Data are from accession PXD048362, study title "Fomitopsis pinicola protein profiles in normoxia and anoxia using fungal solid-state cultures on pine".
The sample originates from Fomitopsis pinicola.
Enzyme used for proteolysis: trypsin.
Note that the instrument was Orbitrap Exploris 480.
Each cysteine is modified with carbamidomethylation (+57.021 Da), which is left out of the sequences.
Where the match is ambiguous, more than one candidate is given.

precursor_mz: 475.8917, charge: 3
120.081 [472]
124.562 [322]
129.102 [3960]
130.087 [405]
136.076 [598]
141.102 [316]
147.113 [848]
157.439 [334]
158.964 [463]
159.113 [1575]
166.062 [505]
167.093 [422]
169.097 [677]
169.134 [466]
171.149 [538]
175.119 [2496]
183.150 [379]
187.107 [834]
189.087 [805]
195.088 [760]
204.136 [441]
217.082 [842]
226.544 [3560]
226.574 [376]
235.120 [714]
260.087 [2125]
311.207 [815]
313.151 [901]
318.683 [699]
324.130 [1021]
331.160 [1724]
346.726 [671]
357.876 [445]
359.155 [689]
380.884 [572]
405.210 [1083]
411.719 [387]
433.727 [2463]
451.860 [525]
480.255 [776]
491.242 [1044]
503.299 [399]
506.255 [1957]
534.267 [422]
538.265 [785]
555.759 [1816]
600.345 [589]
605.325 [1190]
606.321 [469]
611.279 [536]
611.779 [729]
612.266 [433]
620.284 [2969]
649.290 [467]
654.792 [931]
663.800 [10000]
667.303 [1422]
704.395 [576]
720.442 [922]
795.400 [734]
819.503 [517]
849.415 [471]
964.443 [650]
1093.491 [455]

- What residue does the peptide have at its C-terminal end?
  Residue: arginine (R).

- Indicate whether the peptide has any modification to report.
  No reportable modification.

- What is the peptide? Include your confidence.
  VSEEDTERGFTR, 0.99

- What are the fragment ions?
  663.800: y11++
620.284: y10++
175.119: y1+
433.727: y7++
555.759: y9++
159.113: a2+
491.242: y8++
654.792: y11-H2O++
217.082: int(SE)
187.107: b2+
189.087: int(SE-CO)
480.255: y4+
611.779: y10-H2O++ 13C
318.683: y5++
169.097: b2-H2O+
964.443: y8-NH3+
611.279: y10-H2O++
120.081: Imm-F
849.415: y7-NH3+
1093.491: y9-NH3+
Further peaks fit a co-eluting peptide: GHELPVKEAYER (3+, m/z 476.58): b2+ 195.088, b3+ 324.130, b5+ 534.267, y4+ 538.265, y5+ 667.303, y6+ 795.400